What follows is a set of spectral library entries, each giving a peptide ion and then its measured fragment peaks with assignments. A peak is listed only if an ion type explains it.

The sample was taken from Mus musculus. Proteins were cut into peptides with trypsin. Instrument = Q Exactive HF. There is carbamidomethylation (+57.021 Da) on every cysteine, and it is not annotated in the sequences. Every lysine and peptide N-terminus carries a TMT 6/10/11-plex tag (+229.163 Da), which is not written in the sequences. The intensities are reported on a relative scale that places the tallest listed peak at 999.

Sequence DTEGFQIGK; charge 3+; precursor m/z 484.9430
101.072 127 "immonium Q"
102.056 31 "immonium E"
120.081 999 "immonium F"
230.170 252 "cleaved tag"
345.197 129 "b1"
376.276 145 "y1"
418.251 49 "a2"
428.235 19 "b2-18"
433.298 759 "y2"
446.245 112 "b2"
546.382 247 "y3"
547.293 85 "a3"
575.288 276 "b3"
604.316 56 "a4"
614.299 36 "b4-18"
632.310 713 "b4"
657.414 71 "y4-17"
751.384 219 "a5"
779.379 127 "b5"
879.446 22 "a6"
907.436 46 "b6"
How sure: 99%

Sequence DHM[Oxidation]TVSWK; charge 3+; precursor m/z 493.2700
110.072 197 "immonium H"
159.092 131 "immonium W"
230.170 454 "cleaved tag"
241.632 471 "b2^2+"
306.145 39 "b3-18^2+"
315.149 333 "b3^2+"
345.197 506 "b1"
356.668 263 "b4-18^2+"
365.673 81 "b4^2+"
376.276 650 "y1"
454.261 288 "a2"
464.245 55 "b2-18"
482.257 999 "b2"
562.356 275 "y2"
565.294 102 "b3-64"
649.388 520 "y3"
748.457 93 "y4"
How sure: 99%